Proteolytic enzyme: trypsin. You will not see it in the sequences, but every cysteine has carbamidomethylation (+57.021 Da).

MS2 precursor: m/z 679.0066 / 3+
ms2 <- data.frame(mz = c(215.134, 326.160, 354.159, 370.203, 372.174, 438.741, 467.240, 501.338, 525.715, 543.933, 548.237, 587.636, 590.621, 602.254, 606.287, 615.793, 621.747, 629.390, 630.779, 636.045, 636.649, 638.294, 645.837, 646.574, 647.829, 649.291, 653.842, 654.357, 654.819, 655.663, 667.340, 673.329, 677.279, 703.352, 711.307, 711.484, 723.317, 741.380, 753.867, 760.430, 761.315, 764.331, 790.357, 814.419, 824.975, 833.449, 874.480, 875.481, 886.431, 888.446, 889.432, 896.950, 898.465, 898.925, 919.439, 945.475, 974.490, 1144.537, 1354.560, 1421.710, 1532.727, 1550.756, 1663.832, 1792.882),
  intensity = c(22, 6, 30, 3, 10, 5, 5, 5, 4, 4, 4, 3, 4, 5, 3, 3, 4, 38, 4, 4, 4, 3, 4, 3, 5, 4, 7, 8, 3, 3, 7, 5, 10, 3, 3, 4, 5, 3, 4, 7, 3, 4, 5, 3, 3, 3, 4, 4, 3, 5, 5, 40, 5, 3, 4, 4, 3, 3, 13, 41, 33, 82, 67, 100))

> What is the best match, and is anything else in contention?
EIELEDRFENMGAQLIK
P(correct): 99%

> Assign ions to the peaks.
a(2) (215.134), b(3)-H2O (354.159), internal GAQL (370.203), b(3) (372.174), b(4)-H2O (467.240), y(4) (501.338), y(6) (629.390), b(10) 2+ (638.294), y(11) 2+ (653.842), precursor-NH3 3+ (673.329), b(6)-H2O (711.307), b(12)-H2O 2+ (723.317), y(7) (760.430), y(8) (874.480), y(8) iso1 (875.481), y(15)-NH3 2+ (888.446), y(15) 2+ (896.950), y(12) (1421.710), y(13)-H2O (1532.727), y(13) (1550.756), y(14) (1663.832), y(15) (1792.882)